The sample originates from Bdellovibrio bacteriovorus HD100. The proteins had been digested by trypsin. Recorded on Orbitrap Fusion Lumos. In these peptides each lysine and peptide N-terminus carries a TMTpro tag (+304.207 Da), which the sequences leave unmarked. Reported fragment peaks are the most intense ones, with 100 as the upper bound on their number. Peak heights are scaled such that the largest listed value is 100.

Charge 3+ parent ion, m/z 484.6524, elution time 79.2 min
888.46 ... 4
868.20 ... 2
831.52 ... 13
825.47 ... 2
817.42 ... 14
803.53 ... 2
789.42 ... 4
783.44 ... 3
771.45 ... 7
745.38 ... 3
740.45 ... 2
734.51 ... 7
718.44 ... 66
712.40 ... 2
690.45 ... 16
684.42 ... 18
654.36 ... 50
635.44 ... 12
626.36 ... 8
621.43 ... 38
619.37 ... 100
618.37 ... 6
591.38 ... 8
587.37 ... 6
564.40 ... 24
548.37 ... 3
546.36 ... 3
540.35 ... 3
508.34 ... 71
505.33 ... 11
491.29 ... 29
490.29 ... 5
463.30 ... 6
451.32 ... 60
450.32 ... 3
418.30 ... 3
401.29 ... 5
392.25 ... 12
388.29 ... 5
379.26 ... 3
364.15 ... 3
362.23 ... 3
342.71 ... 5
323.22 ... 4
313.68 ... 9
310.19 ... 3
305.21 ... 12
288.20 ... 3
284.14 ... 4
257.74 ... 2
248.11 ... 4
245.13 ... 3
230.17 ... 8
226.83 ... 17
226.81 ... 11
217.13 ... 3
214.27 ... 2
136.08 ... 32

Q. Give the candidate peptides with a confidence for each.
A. SLNVLLGK (confident, 99%)

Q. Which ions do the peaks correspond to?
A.
| m/z | ion |
|---|---|
| 451.32 | y1 |
| 508.34 | y2 |
| 621.43 | y3 |
| 734.51 | y4 |
| 392.25 | b1 |
| 505.33 | b2 |
| 619.37 | b3 |
| 718.44 | b4 |
| 831.52 | b5 |
| 591.38 | a3 |
| 690.45 | a4 |
| 803.53 | a5 |
| 305.21 | whole tag |

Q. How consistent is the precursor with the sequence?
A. -1.0 ppm, based on a calculated m/z of 484.6529.

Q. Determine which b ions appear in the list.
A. b1, b2, b3, b4 and b5.

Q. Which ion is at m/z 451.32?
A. m/z 451.32 represents y1, namely the last residue (K), charge 1+.

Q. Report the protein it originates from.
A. Probable O-linked GlcNAc transferase (Bd3840, Q6MGT2), residues 194 to 201.